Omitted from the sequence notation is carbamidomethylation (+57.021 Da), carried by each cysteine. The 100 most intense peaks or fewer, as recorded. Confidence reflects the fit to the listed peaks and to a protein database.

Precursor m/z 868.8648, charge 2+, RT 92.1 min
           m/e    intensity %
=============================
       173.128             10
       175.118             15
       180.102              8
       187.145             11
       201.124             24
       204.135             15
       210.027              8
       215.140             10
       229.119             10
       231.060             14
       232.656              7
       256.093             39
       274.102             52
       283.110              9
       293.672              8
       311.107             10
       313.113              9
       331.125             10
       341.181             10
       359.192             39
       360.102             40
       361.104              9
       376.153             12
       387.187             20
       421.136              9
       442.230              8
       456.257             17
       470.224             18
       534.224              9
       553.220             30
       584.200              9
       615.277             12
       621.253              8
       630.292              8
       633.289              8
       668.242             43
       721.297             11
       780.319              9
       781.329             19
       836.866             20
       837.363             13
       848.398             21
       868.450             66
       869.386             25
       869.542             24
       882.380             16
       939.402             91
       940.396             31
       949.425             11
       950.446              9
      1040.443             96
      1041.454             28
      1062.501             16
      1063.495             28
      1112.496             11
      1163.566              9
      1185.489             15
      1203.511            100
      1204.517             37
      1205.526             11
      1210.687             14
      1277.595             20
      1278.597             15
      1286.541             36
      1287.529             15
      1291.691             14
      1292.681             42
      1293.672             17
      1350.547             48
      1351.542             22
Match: GTDIM(+15.99)YTGTIDCW(+31.99)R
Est. probability: 0.90
Theoretical neutral mass: 1735.7182 Da
Explained intensity: 60%
Cleavages seen: 10 of 13
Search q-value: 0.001
Order not fixed by the main ion series: G1-D3, C12-W13
Assignments: 175.118 = y1, 187.145 = internal-TI-CO, 201.124 = internal-DI-CO, 215.140 = internal-TI, 229.119 = internal-DI, 256.093 = b3-H2O, 274.102 = b3, 283.110 = internal-M(+15.99)Y-CO, 311.107 = internal-M(+15.99)Y, 359.192 = a4, 376.153 = internal-DIM(+15.99), 387.187 = b4, 470.224 = b5-CH4SO, 534.224 = b5, 553.220 = y3, 633.289 = b6-CH4SO, 668.242 = y4, 780.319 = b7-H2O, 781.329 = y5, 836.866 = precursor-CH4SO^2+, 837.363 = precursor-CH4SO^2+ isotope, 882.380 = y6, 939.402 = y7, 1040.443 = y8, 1041.454 = y8 isotope, 1185.489 = y9-H2O, 1203.511 = y9, 1204.517 = y9 isotope, 1205.526 = y9 2nd isotope, 1286.541 = y10-CH4SO, 1350.547 = y10, 1351.542 = y10 isotope

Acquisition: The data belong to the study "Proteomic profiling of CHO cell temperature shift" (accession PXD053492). The sample analysed here came from Cricetulus griseus. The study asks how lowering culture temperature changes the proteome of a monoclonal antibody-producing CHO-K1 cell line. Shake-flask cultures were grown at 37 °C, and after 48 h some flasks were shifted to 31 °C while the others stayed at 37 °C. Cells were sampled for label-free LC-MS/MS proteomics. Recorded for this sample: strain: CHO-K1 (monoclonal antibody producing); material: cells; medium: SFM-II; treatment: 37 °C (no shift). Protease for the digest: trypsin. Instrument: Orbitrap Eclipse (fragmentation by HCD).